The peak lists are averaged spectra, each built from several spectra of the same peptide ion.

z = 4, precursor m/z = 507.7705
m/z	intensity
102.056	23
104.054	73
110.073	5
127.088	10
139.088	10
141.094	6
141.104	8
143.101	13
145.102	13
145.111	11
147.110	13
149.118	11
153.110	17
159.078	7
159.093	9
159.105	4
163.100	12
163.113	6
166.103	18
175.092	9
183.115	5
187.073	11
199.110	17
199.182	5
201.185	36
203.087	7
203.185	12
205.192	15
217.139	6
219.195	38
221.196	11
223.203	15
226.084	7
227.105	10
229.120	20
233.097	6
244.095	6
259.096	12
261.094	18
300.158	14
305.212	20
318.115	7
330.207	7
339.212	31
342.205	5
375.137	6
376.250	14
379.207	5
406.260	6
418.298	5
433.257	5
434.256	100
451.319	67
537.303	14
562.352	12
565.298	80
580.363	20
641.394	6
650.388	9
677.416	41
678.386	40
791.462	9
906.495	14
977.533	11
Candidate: (itraq8)-EMLLDAMENPEK(itraq8) [99%]
Elemental formula: C73[13C]14H146N20[15N]2O28S2
Monoisotopic mass: 2027.0529 Da
Share of listed intensity explained: 67%
Bond coverage: 9 of 11
Protein match: Formate acetyltransferase 1 (pflB, P09373)
Location: 714-725
Protein's organism: Escherichia coli
Annotated peaks: 451.319 (y1), 580.363 (y2), 677.416 (y3), 339.212 (y3++), 434.256 (b1), 565.298 (b2), 678.386 (b3), 791.462 (b4), 906.495 (b5), 977.533 (b6), 562.352 (y2-H2O), 330.207 (y3-H2O++), 406.260 (a1), 537.303 (a2), 650.388 (a3), 159.078 (int(DA-CO)), 175.092 (int(AM-CO)), 187.073 (int(DA)), 199.110 (int(PE-CO)), 203.087 (int(AM)), 226.084 (int(EN-H2O)), 227.105 (int(PE)), 229.120 (int(LD)), 233.097 (int(ME-CO)), 244.095 (int(EN)), 261.094 (int(ME)), 300.158 (int(LDA)), 318.115 (int(DAM)), 342.205 (int(LLD)), 375.137 (int(MEN)), 102.056 (E immonium), 104.054 (M immonium), 305.212 (intact tag)

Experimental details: Sample: Escherichia coli. Precursors were fragmented using HCD.